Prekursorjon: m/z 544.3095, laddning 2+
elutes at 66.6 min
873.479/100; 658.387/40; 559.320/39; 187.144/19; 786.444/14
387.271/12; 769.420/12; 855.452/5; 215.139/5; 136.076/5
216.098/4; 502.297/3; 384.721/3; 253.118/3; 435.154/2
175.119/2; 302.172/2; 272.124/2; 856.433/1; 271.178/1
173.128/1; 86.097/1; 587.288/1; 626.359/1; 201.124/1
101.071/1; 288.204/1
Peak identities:
mz,ion
873.479,y8
658.387,y6
559.320,y5
187.144,a2
786.444,y7
387.271,y3
769.420,y7-NH3
215.139,b2
216.098,int(SQ)
502.297,y4
384.721,y7-H2O^2+
175.119,y1
302.172,b3
272.124,int(VGD)
271.178,y2-NH3
173.128,int(LS-CO)
86.097,immonium L/I
201.124,int(LS)
101.071,immonium Q
288.204,y2
Call: TLSQVGDVLR, 99%
Chemical formula: C46H82N14O16
Calculated mass: 1086.6033 Da
Explained intensity: 93%
Backbone bonds with an ion: 8 of 9
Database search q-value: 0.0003
Species: Mus musculus
Precursor neutral mass: 1086.604 Da

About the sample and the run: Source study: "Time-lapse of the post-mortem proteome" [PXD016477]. The sample analysed here came from Mus musculus. This study follows the proteome of the mouse mandible (dentary) through post-mortem time to see which cellular pathways persist or change after death. Dentaries from adult male mice kept at 21 °C after death were collected at 1, 3, 6, 24, 96, 168 and 720 h post-mortem, with three or four dentaries per time point, and compared by label-free spectral counting. Experimental condition: strain: CBB6F1; material: mandible (dentary); genotype: wild type; treatment: post-mortem at 21 °C; time: 24 h post-mortem. The protease used was trypsin. Mass spectrometer used: Q Exactive.